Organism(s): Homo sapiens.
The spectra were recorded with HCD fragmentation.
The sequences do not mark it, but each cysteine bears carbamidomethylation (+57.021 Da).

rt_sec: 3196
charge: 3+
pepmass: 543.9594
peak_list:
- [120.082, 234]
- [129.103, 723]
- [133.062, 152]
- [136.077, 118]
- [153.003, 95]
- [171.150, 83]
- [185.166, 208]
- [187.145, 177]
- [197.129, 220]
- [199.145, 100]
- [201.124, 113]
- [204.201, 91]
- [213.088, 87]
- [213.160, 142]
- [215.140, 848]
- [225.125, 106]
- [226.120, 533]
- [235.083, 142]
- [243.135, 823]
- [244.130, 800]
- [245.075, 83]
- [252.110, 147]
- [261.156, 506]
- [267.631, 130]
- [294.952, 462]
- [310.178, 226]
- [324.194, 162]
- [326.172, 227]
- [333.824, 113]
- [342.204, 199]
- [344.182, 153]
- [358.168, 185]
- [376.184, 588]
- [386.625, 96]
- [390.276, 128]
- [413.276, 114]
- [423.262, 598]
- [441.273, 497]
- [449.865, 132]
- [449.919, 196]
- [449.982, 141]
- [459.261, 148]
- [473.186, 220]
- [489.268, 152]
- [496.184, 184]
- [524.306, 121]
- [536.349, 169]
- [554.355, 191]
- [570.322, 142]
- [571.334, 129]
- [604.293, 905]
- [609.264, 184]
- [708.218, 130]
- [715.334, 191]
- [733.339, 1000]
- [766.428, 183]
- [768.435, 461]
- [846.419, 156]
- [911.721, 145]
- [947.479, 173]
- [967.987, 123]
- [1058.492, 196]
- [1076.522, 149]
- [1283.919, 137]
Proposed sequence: EIVVLETLEDIDKN 99%
Mods: none; Calculated mass: 1628.8509 Da; Matched intensity: 60%; Backbone bonds with an ion: 12 of 13; Taxon: Homo sapiens; Residues the ladder does not order: E1-I2
Explained peaks: 133.062 y1 | 171.150 internal VV-CO | 185.166 internal IV-CO | 199.145 internal VV | 213.160 internal IV | 215.140 a2 | 225.125 b2-H2O | 243.135 b2 | 244.130 y2-NH3 | 261.156 y2 | 324.194 b3-H2O | 326.172 internal LET-H2O | 342.204 b3 | 344.182 internal LET | 376.184 y3 | 413.276 a4 | 423.262 b4-H2O | 441.273 b4 | 473.186 internal EDID | 489.268 y4 | 536.349 b5-H2O | 554.355 b5 | 604.293 y5 | 715.334 y6-H2O | 733.339 y6 | 846.419 y7 | 947.479 y8 | 1058.492 y9-H2O | 1076.522 y9